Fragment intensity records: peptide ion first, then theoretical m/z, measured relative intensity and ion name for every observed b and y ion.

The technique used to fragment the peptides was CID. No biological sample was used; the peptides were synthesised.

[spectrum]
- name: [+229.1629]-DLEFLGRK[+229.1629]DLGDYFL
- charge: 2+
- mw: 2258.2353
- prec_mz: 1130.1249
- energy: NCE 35
M/Z	norm. int. %	Annotation
345.197	3	b1
458.281	2	b2
587.324	9	b3
706.890	2	y10(2+)
709.432	4	b8(2+)
727.366	1	y6
734.392	6	b4
766.945	42	b9(2+)
823.488	7	b10(2+)
836.967	8	y12(2+)
847.476	4	b5
851.998	8	b11(2+)
901.488	9	y13(2+)
904.498	2	b6
909.512	100	b12(2+)
958.030	61	y14(2+)
991.043	15	b13(2+)
1060.599	3	b7
1064.578	21	b14(2+)
1199.651	3	y8
1355.752	1	y9
1412.774	5	y10
1525.858	2	y11
1532.884	4	b9
1672.926	3	y12
1801.969	1	y13
1915.053	2	y14

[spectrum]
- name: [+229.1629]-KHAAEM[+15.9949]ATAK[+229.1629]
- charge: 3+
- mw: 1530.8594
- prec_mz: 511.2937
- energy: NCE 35
M/Z	norm. int. %	Annotation
248.166	20	b2(2+)
274.684	4	y3(2+)
283.684	28	b3(2+)
310.202	2	y4(2+)
319.203	18	b4(2+)
358.265	3	b1
376.276	48	y1
383.724	46	b5(2+)
447.313	58	y2
448.241	22	y6(2+)
457.242	44	b6(2+)
483.760	26	y7(2+)
492.760	100	b7(2+)
495.324	40	b2
519.279	2	y8(2+)
543.284	21	b8(2+)
548.361	61	y3
566.361	11	b3
578.803	13	b9(2+)
587.808	3	y9(2+)
619.398	39	y4
637.398	10	b4
766.441	18	b5
895.476	5	y6
966.513	2	y7

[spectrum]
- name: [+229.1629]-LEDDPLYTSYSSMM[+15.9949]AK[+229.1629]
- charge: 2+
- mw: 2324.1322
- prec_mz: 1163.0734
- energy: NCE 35
M/Z	norm. int. %	Annotation
343.254	2	b1
376.276	8	y1
447.313	4	y2
472.297	6	b2
587.324	38	b3
702.351	100	b4
725.389	2	y4
799.404	2	b5
812.421	4	y5
899.453	8	y6
912.488	9	b6
927.429	2	y14(2+)
991.950	2	y15(2+)
1062.516	6	y7
1075.551	15	b7
1176.599	2	b8
1250.596	9	y9
1263.631	2	b9
1413.659	6	y10
1426.694	2	b10
1513.726	4	b11
1623.796	43	y12
1731.798	2	b13
1738.823	11	y13
1853.850	2	y14
1949.871	2	b15

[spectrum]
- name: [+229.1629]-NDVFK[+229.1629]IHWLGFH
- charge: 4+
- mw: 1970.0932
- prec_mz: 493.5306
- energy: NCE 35
M/Z	norm. int. %	Annotation
156.077	15	y1
266.134	3	y6(3+)
303.145	4	y2
330.169	3	y5(2+)
344.213	1	b1
360.167	11	y3
398.698	22	y6(2+)
422.915	2	y8(3+)
438.264	57	b7(3+)
455.240	5	y7(2+)
459.240	51	b2
471.938	5	y9(3+)
473.251	24	y4
500.291	29	b8(3+)
504.961	80	y10(3+)
531.821	71	b5(2+)
537.985	29	b9(3+)
556.992	88	b10(3+)
558.308	14	b3
588.363	100	b6(2+)
606.015	34	b11(3+)
633.869	5	y8(2+)
656.893	61	b7(2+)
659.330	43	y5
705.377	2	b4
707.403	5	y9(2+)
749.932	1	b8(2+)
796.389	11	y6
834.985	3	b10(2+)

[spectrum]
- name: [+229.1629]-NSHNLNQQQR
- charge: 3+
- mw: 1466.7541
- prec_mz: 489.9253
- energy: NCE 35
M/Z	norm. int. %	Annotation
175.119	10	y1
284.656	28	b3(2+)
303.178	8	y2
337.172	2	y5(2+)
341.677	100	b4(2+)
344.213	2	b1
393.714	3	y6(2+)
398.219	52	b5(2+)
431.245	16	b2
450.736	14	y7(2+)
455.241	30	b6(2+)
519.265	11	y8(2+)
559.295	18	y4
568.304	33	b3
583.299	7	b8(2+)
647.328	11	b9(2+)
673.338	61	y5
682.347	3	b4
786.422	21	y6
795.431	3	b5
900.465	13	y7
909.474	1	b6

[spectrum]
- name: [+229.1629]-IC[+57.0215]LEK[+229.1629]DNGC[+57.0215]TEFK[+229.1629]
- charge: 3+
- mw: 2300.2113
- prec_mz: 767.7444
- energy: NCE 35
M/Z	norm. int. %	Annotation
343.254	25	b1
376.276	84	y1
377.221	15	y4(2+)
457.236	1	y5(2+)
503.285	9	b2
523.344	21	y2
542.768	2	y7(2+)
551.838	7	b5(2+)
609.352	100	b6(2+)
616.369	6	b3
652.387	12	y3
666.373	24	b7(2+)
694.884	12	b8(2+)
745.412	42	b4
753.434	26	y4
774.899	5	b9(2+)
778.911	17	y9(2+)
825.423	6	b10(2+)
843.432	11	y10(2+)
889.945	28	b11(2+)
899.974	10	y11(2+)
913.465	6	y5
963.479	45	b12(2+)
970.487	14	y6
979.989	45	y12(2+)
1084.529	36	y7
1102.669	2	b5
1199.556	4	y8
1217.696	11	b6
1331.739	2	b7

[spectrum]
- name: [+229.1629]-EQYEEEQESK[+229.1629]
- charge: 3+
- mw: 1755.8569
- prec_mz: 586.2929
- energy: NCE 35
M/Z	norm. int. %	Annotation
232.158	2	y2(2+)
359.213	4	b1
360.708	10	y4(2+)
376.276	45	y1
425.229	6	y5(2+)
463.308	100	y2
487.271	5	b2
489.751	6	y6(2+)
554.272	44	y7(2+)
592.350	32	y3
650.335	6	b3
699.833	4	y9(2+)
720.409	25	y4
779.377	11	b4
849.452	10	y5
908.420	8	b5
978.494	2	y6
1037.463	7	b6

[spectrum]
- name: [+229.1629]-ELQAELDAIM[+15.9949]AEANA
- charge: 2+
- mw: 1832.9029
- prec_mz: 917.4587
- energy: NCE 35
M/Z	norm. int. %	Annotation
359.213	2	b1
404.178	2	y4
472.297	3	b2
475.215	3	y5
600.355	8	b3
622.250	21	y6
671.393	18	b4
735.334	10	y7
800.435	33	b5
806.371	6	y8
1028.546	19	b7
1034.482	5	y10
1099.583	30	b8
1163.525	2	y11
1212.667	100	b9
1234.562	2	y12
1359.703	24	b10
1362.621	2	y13
1430.740	10	b11
1475.705	1	y14
1559.782	9	b12
1630.820	2	b13